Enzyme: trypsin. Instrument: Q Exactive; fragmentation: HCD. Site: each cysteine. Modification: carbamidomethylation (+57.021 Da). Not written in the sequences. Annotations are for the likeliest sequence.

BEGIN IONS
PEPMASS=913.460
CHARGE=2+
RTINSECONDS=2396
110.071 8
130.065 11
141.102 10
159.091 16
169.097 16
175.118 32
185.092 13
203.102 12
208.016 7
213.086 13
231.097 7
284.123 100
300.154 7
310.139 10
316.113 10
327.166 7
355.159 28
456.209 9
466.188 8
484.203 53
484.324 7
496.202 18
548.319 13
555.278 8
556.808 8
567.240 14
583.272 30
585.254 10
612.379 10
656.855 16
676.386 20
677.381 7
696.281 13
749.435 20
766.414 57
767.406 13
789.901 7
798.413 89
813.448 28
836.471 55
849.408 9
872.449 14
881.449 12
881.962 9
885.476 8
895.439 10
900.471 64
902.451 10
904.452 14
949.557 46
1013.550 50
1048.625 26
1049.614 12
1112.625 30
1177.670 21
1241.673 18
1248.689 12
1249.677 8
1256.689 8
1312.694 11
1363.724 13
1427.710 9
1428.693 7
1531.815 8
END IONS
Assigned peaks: 175.118 is y1; 548.319 is y4; 676.386 is y5; 813.448 is y6; 900.471 is y7; 1013.550 is y8; 1112.625 is y9; 556.808 is y9++; 1241.673 is y10; 1312.694 is y11; 656.855 is y11++; 1427.710 is y12; 798.413 is y14++; 231.097 is b2; 585.254 is b6; 484.324 is y4-CH4SO; 612.379 is y5-CH4SO; 749.435 is y6-CH4SO; 836.471 is y7-CH4SO; 949.557 is y8-CH4SO; 1048.625 is y9-CH4SO; 1177.670 is y10-CH4SO; 1363.724 is y12-CH4SO; 1531.815 is y14-CH4SO; 766.414 is y14-CH4SO++; 789.901 is y14-NH3++; 213.086 is b2-H2O; 310.139 is b3-H2O; 496.202 is b5-H2O; 567.240 is b6-H2O; 696.281 is b7-H2O; 203.102 is a2; 300.154 is a3; 904.452 is p-H2O++; 141.102 is int PA-CO; 169.097 is int PA; 284.123 is int PAD; 316.113 is int DAE; 355.159 is int PADA; 484.203 is int PADAE; 583.272 is int PADAEV; 110.071 is H immonium
Best hit: ETPADAEVISHQLM(+15.99)LR [near certain, 99%]
Elemental formula: C77H128N22O27S | Theoretical neutral mass: 1824.9040 Da | Intensity explained: 83% | Backbone bonds with an ion: 11 of 15 | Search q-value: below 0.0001